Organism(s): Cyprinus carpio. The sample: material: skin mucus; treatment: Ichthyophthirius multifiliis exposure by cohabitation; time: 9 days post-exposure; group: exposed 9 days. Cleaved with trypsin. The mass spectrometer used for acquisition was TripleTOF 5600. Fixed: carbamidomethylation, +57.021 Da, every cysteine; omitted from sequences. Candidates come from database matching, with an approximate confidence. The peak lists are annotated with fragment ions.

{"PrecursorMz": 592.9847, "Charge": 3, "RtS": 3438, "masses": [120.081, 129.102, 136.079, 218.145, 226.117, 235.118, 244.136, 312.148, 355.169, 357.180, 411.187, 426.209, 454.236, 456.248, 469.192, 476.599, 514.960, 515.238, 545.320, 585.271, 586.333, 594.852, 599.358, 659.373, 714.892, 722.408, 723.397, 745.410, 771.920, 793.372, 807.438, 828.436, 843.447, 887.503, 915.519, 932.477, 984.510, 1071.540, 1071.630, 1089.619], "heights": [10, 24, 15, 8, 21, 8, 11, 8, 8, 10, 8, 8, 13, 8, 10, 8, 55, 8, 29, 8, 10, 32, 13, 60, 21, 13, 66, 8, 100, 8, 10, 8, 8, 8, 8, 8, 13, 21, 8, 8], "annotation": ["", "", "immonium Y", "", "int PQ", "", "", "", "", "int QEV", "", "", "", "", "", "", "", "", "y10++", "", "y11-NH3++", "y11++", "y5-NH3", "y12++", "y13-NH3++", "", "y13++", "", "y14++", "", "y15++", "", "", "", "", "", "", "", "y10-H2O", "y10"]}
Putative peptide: YAPQEVAMATVTALRR
ID confidence: 90%
Mods: none
Monoisotopic mass: 1775.9352 Da
Mass error: -1.7 ppm
Bond coverage: 6 of 15
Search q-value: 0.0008
Observed mass: 1775.932 Da